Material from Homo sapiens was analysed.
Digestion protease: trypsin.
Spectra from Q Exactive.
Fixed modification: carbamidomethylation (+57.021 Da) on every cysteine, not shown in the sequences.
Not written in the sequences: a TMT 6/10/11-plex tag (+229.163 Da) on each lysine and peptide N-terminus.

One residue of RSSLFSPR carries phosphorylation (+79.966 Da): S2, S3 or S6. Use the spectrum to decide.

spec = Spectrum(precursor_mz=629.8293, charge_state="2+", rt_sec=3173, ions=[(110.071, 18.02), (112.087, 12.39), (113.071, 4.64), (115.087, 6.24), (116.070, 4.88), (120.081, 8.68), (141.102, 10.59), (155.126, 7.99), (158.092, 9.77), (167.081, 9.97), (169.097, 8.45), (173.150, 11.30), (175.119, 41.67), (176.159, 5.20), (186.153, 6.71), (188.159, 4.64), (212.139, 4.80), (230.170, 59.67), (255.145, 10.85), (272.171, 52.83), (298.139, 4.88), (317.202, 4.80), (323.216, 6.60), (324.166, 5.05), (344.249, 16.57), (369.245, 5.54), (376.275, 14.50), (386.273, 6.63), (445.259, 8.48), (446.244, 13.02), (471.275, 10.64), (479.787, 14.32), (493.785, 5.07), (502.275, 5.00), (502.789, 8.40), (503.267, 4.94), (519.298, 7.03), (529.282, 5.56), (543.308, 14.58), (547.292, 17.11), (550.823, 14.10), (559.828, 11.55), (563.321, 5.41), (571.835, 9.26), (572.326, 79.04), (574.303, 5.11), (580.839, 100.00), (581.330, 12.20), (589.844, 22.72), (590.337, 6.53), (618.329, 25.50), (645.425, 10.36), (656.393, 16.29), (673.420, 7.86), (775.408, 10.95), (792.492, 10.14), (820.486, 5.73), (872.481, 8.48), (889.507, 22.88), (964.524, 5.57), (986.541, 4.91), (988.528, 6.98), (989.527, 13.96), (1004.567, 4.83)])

The position is S6, as in RSSLFS[Phospho]PR. Looking at b4 at 673.420 and b5 at 820.486, the match is with S6, not with S3. The modification must be on S6, not on S2, to fit b4 at 673.420 and b5 at 820.486.

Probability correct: 0.99
Ions assigned: 175.119 y1; 272.171 y2; 386.273 b1; 673.420 b4; 820.486 b5; 158.092 y1-NH3; 255.145 y2-NH3; 775.408 y7-H3PO4; 543.308 b3-NH3; 656.393 b4-NH3; 889.507 b6-H3PO4; 445.259 b6-H3PO4^2+; 493.785 b7-H3PO4^2+; 645.425 a4; 792.492 a5; 580.839 prec-H3PO4^2+; 112.087 imm R-NH3; 120.081 imm F; 230.170 whole tag